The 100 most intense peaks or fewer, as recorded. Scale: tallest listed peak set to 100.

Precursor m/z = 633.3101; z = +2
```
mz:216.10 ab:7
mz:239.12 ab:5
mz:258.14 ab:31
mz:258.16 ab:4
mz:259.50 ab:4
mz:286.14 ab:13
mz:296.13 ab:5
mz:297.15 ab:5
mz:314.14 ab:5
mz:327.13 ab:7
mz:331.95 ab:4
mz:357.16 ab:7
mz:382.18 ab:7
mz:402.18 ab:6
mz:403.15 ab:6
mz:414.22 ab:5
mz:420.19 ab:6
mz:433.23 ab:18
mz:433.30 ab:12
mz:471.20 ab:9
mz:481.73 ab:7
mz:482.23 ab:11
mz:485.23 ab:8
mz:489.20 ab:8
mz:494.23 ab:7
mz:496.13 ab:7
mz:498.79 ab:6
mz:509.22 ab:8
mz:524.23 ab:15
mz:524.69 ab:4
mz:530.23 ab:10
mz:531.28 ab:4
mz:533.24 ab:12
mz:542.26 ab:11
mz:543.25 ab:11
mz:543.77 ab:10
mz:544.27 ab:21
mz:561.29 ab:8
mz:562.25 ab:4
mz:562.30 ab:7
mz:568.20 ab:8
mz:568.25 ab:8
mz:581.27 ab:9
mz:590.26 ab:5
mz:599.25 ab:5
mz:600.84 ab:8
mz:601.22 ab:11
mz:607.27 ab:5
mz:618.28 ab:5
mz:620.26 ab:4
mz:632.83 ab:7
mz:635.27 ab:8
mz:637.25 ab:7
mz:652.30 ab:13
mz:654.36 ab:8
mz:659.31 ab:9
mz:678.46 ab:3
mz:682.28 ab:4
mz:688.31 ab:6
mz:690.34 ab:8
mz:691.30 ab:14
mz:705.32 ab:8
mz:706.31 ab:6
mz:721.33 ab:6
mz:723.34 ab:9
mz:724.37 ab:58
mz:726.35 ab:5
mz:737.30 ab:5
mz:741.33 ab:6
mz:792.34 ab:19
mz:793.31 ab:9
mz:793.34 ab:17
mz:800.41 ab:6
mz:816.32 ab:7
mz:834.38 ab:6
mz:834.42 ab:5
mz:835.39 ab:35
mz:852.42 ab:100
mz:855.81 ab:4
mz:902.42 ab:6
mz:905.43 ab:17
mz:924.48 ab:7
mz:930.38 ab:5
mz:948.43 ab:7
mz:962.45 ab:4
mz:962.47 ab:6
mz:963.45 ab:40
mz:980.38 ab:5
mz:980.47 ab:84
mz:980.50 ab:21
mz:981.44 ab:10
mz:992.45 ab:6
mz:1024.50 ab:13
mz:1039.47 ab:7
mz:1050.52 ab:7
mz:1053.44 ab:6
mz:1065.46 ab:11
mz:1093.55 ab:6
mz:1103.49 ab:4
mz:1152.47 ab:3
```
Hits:
1. (+57.02)-DLQQYQSQAK: 75%
2. D(+57.02)LQQYQSQAK: 10%
The doubt is over which residue is modified.
Marked peaks for the leading candidate:
ion	m/z
int(QS)	216.10
a2	258.14
b2	286.14
int(QQY)	420.19
y4	433.23
y8-H2O²⁺	481.73
y8-NH3²⁺	482.23
b4-H2O	524.23
b4	542.26
y5-NH3	544.27
y5	561.29
b5	705.32
b5 isotope	706.31
y6	724.37
y7-H2O	834.42
y7-NH3	835.39
y7	852.42
y8-H2O	962.47
y8-NH3	963.45
y8	980.47
y9	1093.55

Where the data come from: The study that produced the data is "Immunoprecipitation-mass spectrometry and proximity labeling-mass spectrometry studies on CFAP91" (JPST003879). The biological material was derived from Mus musculus. Sample details: method: nanoLC-MS/MS, timsTOF Pro. Proteins were digested with trypsin.